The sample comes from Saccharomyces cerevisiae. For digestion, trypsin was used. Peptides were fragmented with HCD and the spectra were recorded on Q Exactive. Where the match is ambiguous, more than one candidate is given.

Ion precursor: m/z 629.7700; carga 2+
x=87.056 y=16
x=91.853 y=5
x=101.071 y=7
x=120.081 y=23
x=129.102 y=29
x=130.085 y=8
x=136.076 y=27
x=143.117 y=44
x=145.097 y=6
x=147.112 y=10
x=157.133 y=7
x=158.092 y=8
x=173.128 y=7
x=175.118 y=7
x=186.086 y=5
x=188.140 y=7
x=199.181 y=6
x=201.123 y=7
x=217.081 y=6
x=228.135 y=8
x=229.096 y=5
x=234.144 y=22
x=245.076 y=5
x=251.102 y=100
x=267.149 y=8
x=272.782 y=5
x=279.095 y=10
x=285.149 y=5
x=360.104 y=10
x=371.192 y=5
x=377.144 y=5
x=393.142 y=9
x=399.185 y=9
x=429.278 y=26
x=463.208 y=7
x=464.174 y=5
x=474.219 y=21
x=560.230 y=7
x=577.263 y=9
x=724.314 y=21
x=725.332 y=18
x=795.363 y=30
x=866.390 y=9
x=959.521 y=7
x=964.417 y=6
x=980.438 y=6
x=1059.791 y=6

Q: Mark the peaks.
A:
  87.056 imm N
  120.081 imm F
  129.102 y1-H2O
  130.085 y1-NH3
  136.076 imm Y
  147.112 y1
  158.092 internal-NA-CO
  186.086 internal-NA
  234.144 y2
  251.102 a2
  279.095 b2
  393.142 b3
  463.208 y4
  464.174 b4
  560.230 y5-NH3
  577.263 y5
  724.314 y6
  795.363 y7
  866.390 y8
  980.438 y9

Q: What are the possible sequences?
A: DYNAAFNNDSK
Posterior probability: 99%